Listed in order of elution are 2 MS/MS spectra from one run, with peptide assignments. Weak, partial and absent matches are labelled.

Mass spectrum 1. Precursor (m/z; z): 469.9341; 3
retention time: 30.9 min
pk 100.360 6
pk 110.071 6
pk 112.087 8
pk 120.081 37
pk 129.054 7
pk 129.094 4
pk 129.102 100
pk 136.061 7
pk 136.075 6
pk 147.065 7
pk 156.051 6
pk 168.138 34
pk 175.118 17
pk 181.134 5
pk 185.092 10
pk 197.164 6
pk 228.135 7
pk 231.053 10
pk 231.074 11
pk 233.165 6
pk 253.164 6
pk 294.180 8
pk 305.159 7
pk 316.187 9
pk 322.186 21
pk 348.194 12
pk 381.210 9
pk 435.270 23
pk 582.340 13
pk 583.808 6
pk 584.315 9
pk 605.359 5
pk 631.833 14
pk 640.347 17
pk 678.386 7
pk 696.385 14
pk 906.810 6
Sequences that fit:
  KLREGQNFIFR 99%
Chemical formula: C64H102N20O16
From protein: E3 ubiquitin-protein ligase HECTD1 (HECTD1, Q9ULT8)
Annotation: 120.081 F immonium; 435.270 y3; 322.186 y2; 175.118 y1; 640.347 y10^2; 696.385 y5; 631.833 y10-17^2; 582.340 y4; 348.194 b6-17^2; 112.087 R-17 immonium; 305.159 y2-17; 583.808 y9^2

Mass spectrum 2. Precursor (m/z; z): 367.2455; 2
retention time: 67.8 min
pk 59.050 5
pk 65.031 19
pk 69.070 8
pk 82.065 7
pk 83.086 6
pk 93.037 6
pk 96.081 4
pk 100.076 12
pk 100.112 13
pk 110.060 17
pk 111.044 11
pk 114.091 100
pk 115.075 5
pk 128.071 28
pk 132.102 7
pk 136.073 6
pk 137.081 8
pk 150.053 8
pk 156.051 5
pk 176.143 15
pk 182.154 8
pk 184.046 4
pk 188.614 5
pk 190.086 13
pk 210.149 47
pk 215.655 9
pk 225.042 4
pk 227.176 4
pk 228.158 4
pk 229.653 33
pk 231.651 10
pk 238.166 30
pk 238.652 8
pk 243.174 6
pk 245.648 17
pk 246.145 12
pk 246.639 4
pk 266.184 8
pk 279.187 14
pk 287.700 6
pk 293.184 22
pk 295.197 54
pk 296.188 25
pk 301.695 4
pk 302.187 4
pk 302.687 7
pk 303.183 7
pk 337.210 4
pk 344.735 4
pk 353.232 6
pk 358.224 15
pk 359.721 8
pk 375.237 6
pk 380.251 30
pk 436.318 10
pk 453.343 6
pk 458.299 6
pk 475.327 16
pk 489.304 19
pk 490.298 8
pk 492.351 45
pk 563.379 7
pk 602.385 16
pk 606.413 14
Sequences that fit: no peptide assigned

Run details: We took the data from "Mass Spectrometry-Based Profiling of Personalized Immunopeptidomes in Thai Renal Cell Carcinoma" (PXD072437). Sampled organism(s): Homo sapiens. Conditions of this sample: material: kidney tumour tissue; clinical group: renal cell carcinoma; extract: HLA class I immunopeptides (W6/32 immunoprecipitation); fraction: 3. The workflow contained no protease digestion step. The data come from Q Exactive HF.